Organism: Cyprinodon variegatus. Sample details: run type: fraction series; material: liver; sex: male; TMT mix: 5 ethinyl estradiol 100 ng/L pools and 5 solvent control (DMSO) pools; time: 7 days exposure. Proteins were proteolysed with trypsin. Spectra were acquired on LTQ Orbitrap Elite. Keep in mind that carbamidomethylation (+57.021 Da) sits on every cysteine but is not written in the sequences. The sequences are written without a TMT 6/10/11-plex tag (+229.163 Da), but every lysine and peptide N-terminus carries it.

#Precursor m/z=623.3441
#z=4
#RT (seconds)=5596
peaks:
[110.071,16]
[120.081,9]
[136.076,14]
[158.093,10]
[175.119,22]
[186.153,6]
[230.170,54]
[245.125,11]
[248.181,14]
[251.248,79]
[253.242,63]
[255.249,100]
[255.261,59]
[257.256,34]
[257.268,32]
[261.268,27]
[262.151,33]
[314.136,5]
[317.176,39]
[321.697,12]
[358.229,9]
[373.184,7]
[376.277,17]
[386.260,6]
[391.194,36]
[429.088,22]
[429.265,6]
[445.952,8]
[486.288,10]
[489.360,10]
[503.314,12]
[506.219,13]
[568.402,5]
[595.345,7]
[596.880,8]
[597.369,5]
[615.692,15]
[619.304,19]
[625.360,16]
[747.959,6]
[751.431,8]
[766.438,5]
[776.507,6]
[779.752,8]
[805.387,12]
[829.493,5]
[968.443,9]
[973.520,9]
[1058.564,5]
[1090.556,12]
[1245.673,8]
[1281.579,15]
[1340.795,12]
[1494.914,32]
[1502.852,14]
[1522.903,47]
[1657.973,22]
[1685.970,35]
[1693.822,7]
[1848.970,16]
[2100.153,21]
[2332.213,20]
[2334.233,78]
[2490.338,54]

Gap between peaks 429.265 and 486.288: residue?
Gap: 57.023 | Match: glycine (G) | Residue mass: 57.021

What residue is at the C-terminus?
Arginine, symbol R.

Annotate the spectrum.
175.12 is y1, 262.15 is y2, 391.19 is y3, 506.22 is y4, 619.30 is y5, 805.39 is y6, 968.44 is y7, 1281.58 is y10, 1848.97 is y13, 358.23 is b2, 429.27 is b3, 486.29 is b4, 321.70 is b5++, 1522.90 is b11, 1685.97 is b12, 2100.15 is b15, 158.09 is y1-NH3, 245.13 is y2-NH3, 373.18 is y3-H2O, 1058.56 is y16-NH3++, 625.36 is b5-NH3, 596.88 is b8-NH3++, 1494.91 is a11, 1657.97 is a12, 1245.67 is prec++, 2490.34 is prec, 314.14 is PSE internal, 568.40 is PLK internal, 136.08 is Imm-Y, 230.17 is cleaved tag

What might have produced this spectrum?
GAAGRPLKPSEYWLDESR
Probability correct: 0.99

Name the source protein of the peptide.
Thymopoietin b (A0A3Q2CQ06), residues 247 to 264.

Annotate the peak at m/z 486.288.
m/z 486.288 is due to b4, that is, the first 4 residues (GAAG), charge 1+.

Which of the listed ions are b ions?
b2, b3, b4, b5, b11, b12 and b15.

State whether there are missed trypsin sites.
None present.